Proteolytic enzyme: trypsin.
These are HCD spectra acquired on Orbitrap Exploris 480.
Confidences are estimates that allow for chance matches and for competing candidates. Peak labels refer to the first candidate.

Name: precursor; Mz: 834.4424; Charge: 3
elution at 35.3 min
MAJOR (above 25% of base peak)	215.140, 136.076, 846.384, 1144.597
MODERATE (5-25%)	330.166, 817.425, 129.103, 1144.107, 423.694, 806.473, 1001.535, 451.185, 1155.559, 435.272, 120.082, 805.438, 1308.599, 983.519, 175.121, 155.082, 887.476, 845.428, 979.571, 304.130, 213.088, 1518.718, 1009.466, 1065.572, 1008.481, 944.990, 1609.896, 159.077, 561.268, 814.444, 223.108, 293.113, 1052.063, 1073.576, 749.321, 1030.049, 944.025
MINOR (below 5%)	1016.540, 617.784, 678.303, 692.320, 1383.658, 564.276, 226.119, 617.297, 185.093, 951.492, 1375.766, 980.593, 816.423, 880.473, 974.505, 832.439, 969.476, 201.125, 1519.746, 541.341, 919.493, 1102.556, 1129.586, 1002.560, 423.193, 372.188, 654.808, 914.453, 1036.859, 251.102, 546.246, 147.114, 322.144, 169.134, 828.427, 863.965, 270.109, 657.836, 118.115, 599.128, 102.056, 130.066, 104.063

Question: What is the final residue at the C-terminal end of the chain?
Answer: Valine (V)

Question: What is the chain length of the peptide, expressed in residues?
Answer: Peptide length = 23 residues.

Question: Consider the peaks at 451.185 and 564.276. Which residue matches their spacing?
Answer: The spacing comes out at 113.091. That corresponds to leucine or isoleucine (L/I), residue mass 113.084.

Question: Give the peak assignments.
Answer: {"215.140": "y(2) +PV", "330.166": "y(3) +D", "863.965": "y(16) 2+", "159.077": "b(2) +AS", "322.144": "b(3) +Y", "451.185": "b(4) +E", "564.276": "b(5) +I", "678.303": "b(6) +N", "1308.599": "b(12)", "654.808": "b(12) 2+", "1518.718": "b(14) +PI", "880.473": "b(16) 2+ +KL", "944.990": "b(17) 2+ +E", "1030.049": "b(19) 2+ +GL", "1144.107": "b(21) 2+ +ID", "304.130": "b(3)-H2O", "546.246": "b(5)-H2O", "828.427": "p-H2O 3+", "102.056": "immonium E", "136.076": "immonium Y"}

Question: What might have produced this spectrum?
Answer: ASYEINPHGPNQPIKLEGLIDPV (confidence 99%)

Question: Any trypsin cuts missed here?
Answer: The sequence shows 1: after K15.

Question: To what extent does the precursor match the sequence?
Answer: Error in ppm: +3.7 (calculated m/z 834.4393).

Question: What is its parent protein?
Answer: CO-methylating acetyl-CoA synthase (SAMN02745219_00980, A0A1M6DN89, Desulfofundulus thermosubterraneus), residues 541 to 563; the same sequence is also encoded elsewhere (other genes: 1).

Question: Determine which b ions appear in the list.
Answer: b2, b3, b4, b5, b6, b12, b14, b16, b17, b19 and b21.